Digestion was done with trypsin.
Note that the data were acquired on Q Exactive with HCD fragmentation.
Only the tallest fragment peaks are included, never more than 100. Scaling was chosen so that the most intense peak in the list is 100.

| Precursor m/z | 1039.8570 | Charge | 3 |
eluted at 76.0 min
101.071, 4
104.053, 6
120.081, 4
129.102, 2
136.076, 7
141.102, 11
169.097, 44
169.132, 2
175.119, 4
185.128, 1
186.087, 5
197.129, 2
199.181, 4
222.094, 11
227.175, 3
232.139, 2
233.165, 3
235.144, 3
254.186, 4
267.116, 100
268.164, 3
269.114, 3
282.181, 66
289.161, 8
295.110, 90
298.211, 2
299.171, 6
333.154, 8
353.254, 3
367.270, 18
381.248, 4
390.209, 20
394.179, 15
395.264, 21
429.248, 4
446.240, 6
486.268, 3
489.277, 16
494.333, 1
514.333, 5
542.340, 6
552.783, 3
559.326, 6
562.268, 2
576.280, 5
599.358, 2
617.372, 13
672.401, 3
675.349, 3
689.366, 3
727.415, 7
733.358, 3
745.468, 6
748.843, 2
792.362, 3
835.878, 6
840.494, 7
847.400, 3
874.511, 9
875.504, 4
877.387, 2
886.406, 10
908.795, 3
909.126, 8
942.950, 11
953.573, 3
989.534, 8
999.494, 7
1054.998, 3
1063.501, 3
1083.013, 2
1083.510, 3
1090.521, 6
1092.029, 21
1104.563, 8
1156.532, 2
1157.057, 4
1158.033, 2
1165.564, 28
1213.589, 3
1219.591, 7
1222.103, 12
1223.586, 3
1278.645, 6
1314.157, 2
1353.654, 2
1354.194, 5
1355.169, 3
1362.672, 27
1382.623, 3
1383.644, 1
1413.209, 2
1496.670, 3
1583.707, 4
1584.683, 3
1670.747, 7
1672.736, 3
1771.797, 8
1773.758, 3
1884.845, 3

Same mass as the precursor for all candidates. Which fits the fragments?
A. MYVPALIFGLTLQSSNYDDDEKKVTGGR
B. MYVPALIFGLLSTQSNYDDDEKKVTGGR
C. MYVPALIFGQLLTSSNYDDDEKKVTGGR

Option C. Totals of matched b and y ions: 29 for A, 27 for B and 33 for C.

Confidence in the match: firm
Matched peaks:
175.119,y1+
232.139,y2+
289.161,y3+
390.209,y4+
489.277,y5+
617.372,y6+
745.468,y7+
874.511,y8+
989.534,y9+
1104.563,y10+
552.783,y10++
1219.591,y11+
1496.670,y13+
748.843,y13++
1583.707,y14+
792.362,y14++
1670.747,y15+
835.878,y15++
1771.797,y16+
886.406,y16++
942.950,y17++
999.494,y18++
1063.501,y19++
1092.029,y20++
1165.564,y21++
1222.103,y22++
1278.645,y23++
1314.157,y24++
1362.672,y25++
908.795,y25+++
295.110,b2+
394.179,b3+
562.268,b5+
675.349,b6+
599.358,y6-H2O+
429.248,y8-NH3++
486.268,y9-H2O++
877.387,y16-H2O++
1054.998,y19-NH3++
1083.013,y20-H2O++
1083.510,y20-NH3++
1157.057,y21-NH3++
1213.589,y22-NH3++
1354.194,y25-NH3++
267.116,a2+
141.102,int PA-CO
169.097,int PA
169.132,int VP-CO
185.128,int AL
186.087,int GQ
197.129,int VP
199.181,int LI-CO
227.175,int LI
268.164,int VPA
282.181,int PAL
298.211,int ALI
299.171,int GQL
333.154,int FGQ
381.248,int VPAL
395.264,int PALI
446.240,int IFGQ
101.071,Imm-Q
104.053,Imm-M
120.081,Imm-F
136.076,Imm-Y
909.126,y25+++ 13C